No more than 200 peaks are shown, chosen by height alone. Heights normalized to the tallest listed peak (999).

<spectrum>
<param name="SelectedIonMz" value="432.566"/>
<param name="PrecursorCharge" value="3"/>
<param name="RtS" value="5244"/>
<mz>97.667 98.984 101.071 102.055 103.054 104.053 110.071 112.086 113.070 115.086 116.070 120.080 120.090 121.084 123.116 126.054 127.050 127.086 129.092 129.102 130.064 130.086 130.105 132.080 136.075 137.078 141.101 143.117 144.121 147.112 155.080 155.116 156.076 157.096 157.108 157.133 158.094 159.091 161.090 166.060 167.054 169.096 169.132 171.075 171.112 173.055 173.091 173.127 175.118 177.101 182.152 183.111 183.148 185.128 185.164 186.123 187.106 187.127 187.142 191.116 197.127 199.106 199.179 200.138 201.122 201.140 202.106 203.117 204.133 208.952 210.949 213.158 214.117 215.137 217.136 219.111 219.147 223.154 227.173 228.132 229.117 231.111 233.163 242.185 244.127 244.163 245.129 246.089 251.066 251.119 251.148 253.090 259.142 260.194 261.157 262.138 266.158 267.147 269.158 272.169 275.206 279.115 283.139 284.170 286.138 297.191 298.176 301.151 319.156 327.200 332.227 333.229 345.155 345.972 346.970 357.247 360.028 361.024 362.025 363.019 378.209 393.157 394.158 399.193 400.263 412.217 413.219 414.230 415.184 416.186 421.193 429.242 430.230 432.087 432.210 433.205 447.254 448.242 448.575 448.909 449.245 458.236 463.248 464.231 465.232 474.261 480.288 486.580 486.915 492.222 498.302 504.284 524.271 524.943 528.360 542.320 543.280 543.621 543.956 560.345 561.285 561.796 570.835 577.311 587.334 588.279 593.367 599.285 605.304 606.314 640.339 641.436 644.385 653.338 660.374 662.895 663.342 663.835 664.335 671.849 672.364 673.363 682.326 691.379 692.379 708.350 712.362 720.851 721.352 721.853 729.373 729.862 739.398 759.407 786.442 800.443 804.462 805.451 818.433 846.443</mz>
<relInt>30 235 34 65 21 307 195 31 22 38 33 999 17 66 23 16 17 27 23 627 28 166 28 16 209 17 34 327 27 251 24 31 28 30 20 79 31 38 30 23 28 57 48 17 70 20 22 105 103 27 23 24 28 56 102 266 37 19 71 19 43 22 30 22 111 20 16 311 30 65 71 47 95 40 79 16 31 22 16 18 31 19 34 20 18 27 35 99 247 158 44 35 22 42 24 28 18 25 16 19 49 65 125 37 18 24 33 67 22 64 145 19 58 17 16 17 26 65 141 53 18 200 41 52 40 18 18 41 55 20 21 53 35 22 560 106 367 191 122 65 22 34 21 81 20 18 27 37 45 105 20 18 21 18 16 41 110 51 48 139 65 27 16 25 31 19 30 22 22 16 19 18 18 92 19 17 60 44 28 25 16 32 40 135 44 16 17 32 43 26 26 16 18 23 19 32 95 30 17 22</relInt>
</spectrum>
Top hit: FMNVLMIDGKK
Estimated confidence: very high
PTMs: none
Elemental formula: C58H98N14O15S2
Calculated monoisotopic mass: 1294.6778 Da
Intensity explained: 34%
Cleavages seen: 8 of 10
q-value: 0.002
Order taken from the database: F1-M2, M6-I7
Ions assigned: 120.080 (immonium F) | 129.102 (y1-H2O) | 447.254 (y4) | 104.053 (immonium M) | 147.112 (y1) | 393.157 (b3) | 130.086 (y1-NH3) | 251.119 (a2) | 332.227 (y3) | 691.379 (y6) | 492.222 (b4) | 804.462 (y7) | 464.231 (a4) | 301.151 (int. DGK) | 121.084 (immonium F iso1) | 279.115 (b2) | 327.200 (int. NVL) | 345.155 (int. MNV) | 429.242 (y4-H2O) | 275.206 (y2) | 692.379 (y6 iso1) | 394.158 (b3 iso1) | 414.230 (int. IDGK) | 430.230 (y4-NH3) | 673.363 (y6-H2O) | 130.105 (y1-H2O iso1) | 577.311 (a5) | 605.304 (b5) | 465.232 (a4 iso1) | 333.229 (y3 iso1) | 588.279 (b5-NH3) | 286.138 (int. IDG)

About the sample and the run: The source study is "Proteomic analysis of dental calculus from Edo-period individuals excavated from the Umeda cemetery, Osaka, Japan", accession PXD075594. Sample details: organism: Homo sapiens; material: dental calculus (archaeological). Digestion: trypsin. Instrument: Q Exactive Plus, HCD.